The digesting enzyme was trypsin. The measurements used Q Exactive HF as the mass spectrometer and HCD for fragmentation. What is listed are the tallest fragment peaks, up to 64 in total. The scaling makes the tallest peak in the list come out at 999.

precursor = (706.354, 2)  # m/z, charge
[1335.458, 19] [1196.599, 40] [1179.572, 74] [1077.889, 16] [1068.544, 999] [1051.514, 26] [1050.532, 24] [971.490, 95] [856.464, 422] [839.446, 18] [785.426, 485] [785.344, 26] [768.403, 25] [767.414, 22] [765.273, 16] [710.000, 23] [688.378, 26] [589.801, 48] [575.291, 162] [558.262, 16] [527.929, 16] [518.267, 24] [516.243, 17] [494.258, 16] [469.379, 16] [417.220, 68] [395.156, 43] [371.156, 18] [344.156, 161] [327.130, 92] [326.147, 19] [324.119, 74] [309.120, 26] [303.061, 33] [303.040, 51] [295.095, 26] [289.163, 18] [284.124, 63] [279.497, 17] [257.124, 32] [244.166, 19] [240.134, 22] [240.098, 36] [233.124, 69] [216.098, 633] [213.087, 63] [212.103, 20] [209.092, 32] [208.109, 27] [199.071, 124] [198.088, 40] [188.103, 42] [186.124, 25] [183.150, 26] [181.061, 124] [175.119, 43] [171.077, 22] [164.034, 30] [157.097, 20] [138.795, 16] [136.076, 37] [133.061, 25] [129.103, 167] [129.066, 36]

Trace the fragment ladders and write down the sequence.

The uncharged mass of the precursor at m/z 706.354 (2+) is 1410.693 Da.

Beginning at water plus a proton (19.018), read the y ions from the C-terminus:
y1 175.119: +156.101 = R
y2 289.163: +114.044 = N
y ion 417.220: +128.057 = a gap that could be Q, or A + G
y ion 518.267: +101.047 = T
y ion 575.291: +57.024 = G
y ion 688.378: +113.087 = L/I
y ion 785.426: +97.048 = P
y ion 856.464: +71.038 = A
y ion 971.490: +115.026 = D
y ion 1068.544: +97.054 = P
y ion 1196.599: +128.055 = Q
The whole peptide (MH+) lies 215.10 above the last y ion, matching a gap that could be N + T, or Q + S

b series, N-terminal residue first, counted from a proton (1.007):
b2 216.098: +215.091 = a gap that could be N + T, or Q + S
b3 344.156: +128.058 = Q

Putting the steps together: <215.091>QPDAPLGT<128.057>NR. This is not a full sequence. Read L as L or I.

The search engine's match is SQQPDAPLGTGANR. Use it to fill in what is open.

215.091 Da is SQ, whose residues add up to 215.091.
128.057 Da is GA, whose residues add up to 128.059.
Peptide mass: 1410.685 Da (calculated).

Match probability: 0.99
Explained peaks:
GA internal 129.066
y1 175.119
a2 188.103
b2-H2O 198.088
b2-NH3 199.071
PD internal 213.087
b2 216.098
QQ internal 257.124
PDA internal 284.124
y2 289.163
b3-H2O 326.147
b3-NH3 327.130
b3 344.156
y4 417.220
PDAPL internal 494.258
y5 518.267
y6-NH3 558.262
y6 575.291
y12-H2O^2 589.801
y7 688.378
y8-H2O 767.414
y8-NH3 768.403
y8 785.426
y9 856.464
y10 971.490
y11-H2O 1050.532
y11-NH3 1051.514
y11 1068.544
y12-NH3 1179.572
y12 1196.599